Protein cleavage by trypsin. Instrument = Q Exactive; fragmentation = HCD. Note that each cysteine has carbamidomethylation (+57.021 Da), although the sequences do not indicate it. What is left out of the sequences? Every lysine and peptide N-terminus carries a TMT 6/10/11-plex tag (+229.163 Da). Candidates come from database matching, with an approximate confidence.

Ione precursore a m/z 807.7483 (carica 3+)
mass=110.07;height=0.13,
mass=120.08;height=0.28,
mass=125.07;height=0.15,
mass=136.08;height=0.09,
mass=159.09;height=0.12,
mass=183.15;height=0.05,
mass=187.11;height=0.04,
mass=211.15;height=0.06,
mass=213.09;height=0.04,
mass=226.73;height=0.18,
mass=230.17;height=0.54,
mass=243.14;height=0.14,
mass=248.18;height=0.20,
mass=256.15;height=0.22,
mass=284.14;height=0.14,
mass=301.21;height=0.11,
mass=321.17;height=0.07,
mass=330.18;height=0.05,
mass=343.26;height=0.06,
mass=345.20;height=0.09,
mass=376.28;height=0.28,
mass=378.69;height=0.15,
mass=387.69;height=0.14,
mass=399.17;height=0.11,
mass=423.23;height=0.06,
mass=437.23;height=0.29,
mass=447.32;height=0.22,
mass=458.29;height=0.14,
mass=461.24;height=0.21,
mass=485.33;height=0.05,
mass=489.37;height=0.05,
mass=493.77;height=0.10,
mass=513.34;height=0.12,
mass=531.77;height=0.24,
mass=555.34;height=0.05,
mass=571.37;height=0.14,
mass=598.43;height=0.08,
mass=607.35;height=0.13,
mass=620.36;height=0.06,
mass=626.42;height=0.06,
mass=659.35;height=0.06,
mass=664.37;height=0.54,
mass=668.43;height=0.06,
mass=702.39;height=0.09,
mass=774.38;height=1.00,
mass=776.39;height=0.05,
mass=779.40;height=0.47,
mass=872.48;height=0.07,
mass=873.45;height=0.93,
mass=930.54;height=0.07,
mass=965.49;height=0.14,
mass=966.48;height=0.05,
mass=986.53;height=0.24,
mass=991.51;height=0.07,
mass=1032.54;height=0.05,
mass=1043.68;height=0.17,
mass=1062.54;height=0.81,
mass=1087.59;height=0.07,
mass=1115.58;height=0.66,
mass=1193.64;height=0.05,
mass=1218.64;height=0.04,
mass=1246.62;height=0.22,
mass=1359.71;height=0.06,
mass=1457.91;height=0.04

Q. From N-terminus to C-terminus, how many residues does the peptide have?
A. It contains 17 residues.

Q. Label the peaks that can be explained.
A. 447.32 is y2 | 607.35 is y3 | 664.37 is y4 | 779.40 is y5 | 965.49 is y6 | 1062.54 is y7 | 531.77 is y7(2+) | 301.21 is b1 | 461.24 is b2 | 659.35 is b4 | 774.38 is b5 | 873.45 is b6 | 986.53 is b7 | 1115.58 is b8 | 1246.62 is b9 | 1359.71 is b10 | 1087.59 is a8 | 183.15 is IP-28 internal | 211.15 is IP internal | 243.14 is LE internal | 256.15 is PW-28 internal | 284.14 is PW internal | 399.17 is PWD internal | 159.09 is immonium W | 230.17 is tag ion | 966.48 is y6 iso1

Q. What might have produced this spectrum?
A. ACPTDVLEMIPWDGCKA
Certainty: very high
Close rivals: none close

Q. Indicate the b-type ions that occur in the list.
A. b1, b2, b4, b5, b6, b7, b8, b9 and b10.

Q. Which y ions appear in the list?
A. y2, y3, y4, y5, y6 and y7.

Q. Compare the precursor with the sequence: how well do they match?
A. The calculated m/z is 807.7387, so the error is +11.8 ppm.

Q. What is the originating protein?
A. Photosystem I iron-sulfur center (psaC, P62090), residues 20 to 36.